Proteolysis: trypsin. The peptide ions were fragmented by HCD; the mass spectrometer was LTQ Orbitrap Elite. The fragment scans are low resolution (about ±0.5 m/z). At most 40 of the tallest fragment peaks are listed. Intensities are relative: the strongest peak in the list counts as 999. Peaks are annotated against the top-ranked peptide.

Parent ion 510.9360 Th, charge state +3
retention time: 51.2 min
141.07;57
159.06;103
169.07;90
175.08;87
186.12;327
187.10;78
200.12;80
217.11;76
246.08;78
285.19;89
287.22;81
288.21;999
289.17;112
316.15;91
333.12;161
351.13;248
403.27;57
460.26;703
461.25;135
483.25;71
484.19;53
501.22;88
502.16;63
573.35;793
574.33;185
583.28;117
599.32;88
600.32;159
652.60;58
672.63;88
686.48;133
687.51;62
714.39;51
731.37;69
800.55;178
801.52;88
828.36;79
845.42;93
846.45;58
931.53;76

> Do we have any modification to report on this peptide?
No, there is none to report.

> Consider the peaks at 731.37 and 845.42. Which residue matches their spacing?
Gap of 114.05 observed, consistent with residue mass 114.04 for asparagine (N).

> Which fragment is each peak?
y1 +R at 175.08; y2 +I at 288.21; y3 +D at 403.27; y4 +G at 460.26; y5 +I at 573.35; y5²⁺ at 287.22; y6 +I at 686.48; y7 +N at 800.55; y8 +M at 931.53; b2 +AN at 186.12; b3 +V at 285.19; b5 +SE at 501.22; b6 +V at 600.32; b7 +M at 731.37; b8 +N at 845.42; b2-NH3 at 169.07; b5-H2O at 483.25; b6-NH3 at 583.28; b7-NH3 at 714.39; b8-NH3 at 828.36; y4+i at 461.25; y5+i at 574.33; y6+i at 687.51; y7+i at 801.52; b8+i at 846.45

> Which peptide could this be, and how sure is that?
{"ANVSEVMNIIGDIR": "99%"}

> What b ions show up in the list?
b2, b3, b5, b6, b7 and b8.